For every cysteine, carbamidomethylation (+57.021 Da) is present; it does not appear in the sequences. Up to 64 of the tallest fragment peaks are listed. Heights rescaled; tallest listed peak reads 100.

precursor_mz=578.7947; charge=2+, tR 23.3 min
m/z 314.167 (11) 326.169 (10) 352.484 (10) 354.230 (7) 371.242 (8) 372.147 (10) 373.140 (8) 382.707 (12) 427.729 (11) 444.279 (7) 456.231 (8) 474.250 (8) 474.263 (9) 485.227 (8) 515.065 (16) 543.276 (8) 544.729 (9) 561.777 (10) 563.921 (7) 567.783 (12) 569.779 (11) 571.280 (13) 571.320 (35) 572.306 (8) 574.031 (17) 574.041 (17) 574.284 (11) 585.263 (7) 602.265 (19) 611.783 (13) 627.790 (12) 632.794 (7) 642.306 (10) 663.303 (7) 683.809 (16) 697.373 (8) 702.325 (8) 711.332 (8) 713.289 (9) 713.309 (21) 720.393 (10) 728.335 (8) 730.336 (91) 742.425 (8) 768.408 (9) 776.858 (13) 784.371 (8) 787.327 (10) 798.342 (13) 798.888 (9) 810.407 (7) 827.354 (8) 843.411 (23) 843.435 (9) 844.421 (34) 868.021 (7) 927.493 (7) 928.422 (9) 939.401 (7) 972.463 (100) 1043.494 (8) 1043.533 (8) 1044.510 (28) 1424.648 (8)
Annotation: 602.265 y5; 730.336 y6 +Q; 843.411 y7 +I; 972.463 y8 +E; 1043.494 y9 +A; 314.167 b3 +LAE; 713.309 y6-17; 569.779 p-18(2+); 372.147 internal QEN
Putative peptide: LAEIQENPDK (90%)
Chemical formula: C49H81N13O19
Mass error: -2.0 ppm
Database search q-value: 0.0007
Taxon: Candidatus Lokiarchaeum
Precursor neutral mass: 1155.575 Da

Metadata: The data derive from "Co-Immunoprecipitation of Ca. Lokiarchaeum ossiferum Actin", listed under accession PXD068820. Taxon: Candidatus Lokiarchaeum ossiferum. The sample: material: formaldehyde-crosslinked cell lysate; treatment: IgG beads (control); extract: immunoprecipitation, on-bead digest. The digest was prepared with trypsin. MS instrument: timsTOF HT.